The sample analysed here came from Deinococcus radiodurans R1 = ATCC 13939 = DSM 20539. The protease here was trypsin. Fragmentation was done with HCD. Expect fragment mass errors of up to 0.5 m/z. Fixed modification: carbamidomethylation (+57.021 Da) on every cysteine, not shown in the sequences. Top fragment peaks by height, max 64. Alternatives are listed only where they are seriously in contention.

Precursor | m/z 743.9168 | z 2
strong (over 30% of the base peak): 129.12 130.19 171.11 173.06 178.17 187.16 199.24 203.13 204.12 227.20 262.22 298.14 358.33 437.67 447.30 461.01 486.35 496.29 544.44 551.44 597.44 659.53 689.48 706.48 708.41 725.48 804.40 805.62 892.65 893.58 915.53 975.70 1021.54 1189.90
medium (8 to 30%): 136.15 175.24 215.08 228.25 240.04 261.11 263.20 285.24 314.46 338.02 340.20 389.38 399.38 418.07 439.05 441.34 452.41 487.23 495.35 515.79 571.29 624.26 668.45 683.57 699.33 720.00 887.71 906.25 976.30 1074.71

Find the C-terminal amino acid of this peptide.
K = lysine.

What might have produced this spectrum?
  LIADVGLVGYPNAGK (confidence 99%)

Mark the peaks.
129.12: y(1)-H2O
136.15: immonium Y
199.24: a(2)
227.20: b(2)
298.14: b(3)
389.38: y(4)
486.35: y(5)
487.23: y(5) isotope
551.44: b(6)-H2O
706.48: y(7)
805.62: y(8)
975.70: y(10)
1074.71: y(11)
1189.90: y(12)

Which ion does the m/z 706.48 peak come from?
m/z 706.48 is labelled y(7), which refers to the last 7 residues (GYPNAGK), charge 1+.

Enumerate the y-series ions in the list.
y4, y5, y7, y8, y10, y11 and y12.